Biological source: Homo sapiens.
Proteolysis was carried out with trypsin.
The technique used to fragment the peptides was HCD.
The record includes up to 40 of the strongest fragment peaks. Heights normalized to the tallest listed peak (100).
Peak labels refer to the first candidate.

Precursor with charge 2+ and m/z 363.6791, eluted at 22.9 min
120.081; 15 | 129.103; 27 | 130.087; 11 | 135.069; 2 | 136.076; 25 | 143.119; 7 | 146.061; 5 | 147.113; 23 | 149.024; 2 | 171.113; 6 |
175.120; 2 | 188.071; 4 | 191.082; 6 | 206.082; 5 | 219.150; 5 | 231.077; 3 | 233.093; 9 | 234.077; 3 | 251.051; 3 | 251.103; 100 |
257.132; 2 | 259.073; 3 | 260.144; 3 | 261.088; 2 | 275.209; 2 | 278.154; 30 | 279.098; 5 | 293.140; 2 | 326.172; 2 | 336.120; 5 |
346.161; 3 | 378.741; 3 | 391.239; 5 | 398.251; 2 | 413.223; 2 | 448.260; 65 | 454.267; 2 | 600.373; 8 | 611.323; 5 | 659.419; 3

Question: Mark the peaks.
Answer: 147.113 y1, 278.154 y2, 391.239 y3, 448.260 y4, 611.323 y5, 279.098 b2, 336.120 b3, 129.103 y1-H2O, 130.087 y1-NH3, 260.144 y2-H2O, 261.088 b2-H2O, 251.103 a2, 143.119 int(GL-CO), 171.113 int(GL), 136.076 imm. Y

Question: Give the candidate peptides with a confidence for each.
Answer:
- DYGLMK (98%)

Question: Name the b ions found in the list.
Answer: b2 and b3.

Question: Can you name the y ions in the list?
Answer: y1, y2, y3, y4 and y5.

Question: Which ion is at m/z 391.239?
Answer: m/z 391.239 = y3; the last 3 residues (LMK), charge 1+.